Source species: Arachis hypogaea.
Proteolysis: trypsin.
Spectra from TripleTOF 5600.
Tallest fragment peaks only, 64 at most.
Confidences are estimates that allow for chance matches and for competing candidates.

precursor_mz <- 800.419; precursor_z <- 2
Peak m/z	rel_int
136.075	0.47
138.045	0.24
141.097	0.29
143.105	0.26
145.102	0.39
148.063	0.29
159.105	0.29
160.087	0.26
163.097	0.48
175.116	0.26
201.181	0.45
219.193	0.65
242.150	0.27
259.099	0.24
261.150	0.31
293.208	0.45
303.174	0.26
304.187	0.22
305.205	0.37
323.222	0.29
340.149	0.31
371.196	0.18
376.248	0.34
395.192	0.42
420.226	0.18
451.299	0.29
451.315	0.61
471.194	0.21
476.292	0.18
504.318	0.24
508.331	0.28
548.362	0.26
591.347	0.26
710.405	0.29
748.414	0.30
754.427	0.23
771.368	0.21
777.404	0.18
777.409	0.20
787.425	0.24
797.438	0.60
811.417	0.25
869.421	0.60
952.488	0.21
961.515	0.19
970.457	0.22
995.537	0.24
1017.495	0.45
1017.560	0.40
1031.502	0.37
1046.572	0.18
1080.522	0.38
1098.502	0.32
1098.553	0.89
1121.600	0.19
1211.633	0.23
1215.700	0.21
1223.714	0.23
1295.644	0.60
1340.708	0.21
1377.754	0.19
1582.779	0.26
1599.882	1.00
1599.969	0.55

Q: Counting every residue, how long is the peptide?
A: Residue count: 12.

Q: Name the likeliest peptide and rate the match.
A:
1) [+304.2054]-AGASYDTQIQLE: 99%

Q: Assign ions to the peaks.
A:
- 136.075: imm(Y)
- 148.063: y1
- 261.150: y2
- 371.196: y3-H2O
- 376.248: b1
- 504.318: b3
- 591.347: b4
- 754.427: b5
- 869.421: b6
- 952.488: b7-H2O
- 1080.522: b8-H2O
- 1098.553: b8
- 1211.633: b9

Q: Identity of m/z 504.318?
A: The peak at m/z 504.318 is the ion b3, which here means the first 3 residues (AGA), charge 1+.

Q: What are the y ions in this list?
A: y1 and y2.